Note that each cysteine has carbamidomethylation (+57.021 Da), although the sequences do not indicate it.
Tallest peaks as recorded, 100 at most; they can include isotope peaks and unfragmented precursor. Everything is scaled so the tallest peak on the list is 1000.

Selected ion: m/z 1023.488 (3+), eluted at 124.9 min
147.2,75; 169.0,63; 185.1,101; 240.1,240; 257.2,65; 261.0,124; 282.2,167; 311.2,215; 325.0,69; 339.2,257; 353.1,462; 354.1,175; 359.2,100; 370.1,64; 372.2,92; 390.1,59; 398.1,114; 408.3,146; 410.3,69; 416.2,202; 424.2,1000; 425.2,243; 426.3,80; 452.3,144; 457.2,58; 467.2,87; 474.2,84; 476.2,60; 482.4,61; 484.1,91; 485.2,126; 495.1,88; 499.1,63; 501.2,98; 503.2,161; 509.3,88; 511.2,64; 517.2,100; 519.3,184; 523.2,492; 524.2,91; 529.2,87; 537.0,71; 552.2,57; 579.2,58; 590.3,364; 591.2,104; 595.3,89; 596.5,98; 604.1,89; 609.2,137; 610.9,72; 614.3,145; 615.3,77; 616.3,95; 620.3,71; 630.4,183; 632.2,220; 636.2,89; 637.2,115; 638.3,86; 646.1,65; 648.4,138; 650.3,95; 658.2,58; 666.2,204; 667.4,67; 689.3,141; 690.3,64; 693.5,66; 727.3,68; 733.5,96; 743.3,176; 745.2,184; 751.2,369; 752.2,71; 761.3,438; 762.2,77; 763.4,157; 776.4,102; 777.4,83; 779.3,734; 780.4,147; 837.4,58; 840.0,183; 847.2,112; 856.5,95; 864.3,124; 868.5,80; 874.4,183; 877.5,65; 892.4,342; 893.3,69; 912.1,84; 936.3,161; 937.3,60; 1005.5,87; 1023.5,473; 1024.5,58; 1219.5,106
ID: (ac)-AAPAAVLGPSALGQSGPGSM(ox)APWCSVSSGPSR [0.98]
Chemical formula: C130H206N38O44S2; Explained intensity: 32%; Backbone bonds with an ion: 18 of 31; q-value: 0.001; Protein: THO complex subunit 3 (Thoc3, Q8VE80); Location: 2-33
Peak annotations: 359.2 y3 | 416.2 y4 | 503.2 y5 | 590.3 y6 | 689.3 y7 | 776.4 y8 | 936.3 y9 | 1219.5 y11 | 840.0 y16²⁺ | 868.5 y17²⁺ | 912.1 y18²⁺ | 185.1 b2 | 282.2 b3 | 353.1 b4 | 424.2 b5 | 523.2 b6 | 693.5 b8 | 877.5 b10 | 425.2 b5 iso1 | 524.2 b6 iso1 | 591.2 y6 iso1 | 690.3 y7 iso1 | 937.3 y9 iso1

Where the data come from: The sample was taken from Mus musculus. Recorded for this sample: material: foetal testis; time: embryonic day 16.5; genotype: wild type; treatment: benzonase; extract: anti-HA immunoprecipitation. Peptides were produced with trypsin as the protease. Peptides were fragmented with HCD and the spectra were recorded on Orbitrap Fusion Lumos. MS2 resolution: low (0.5 m/z tolerance).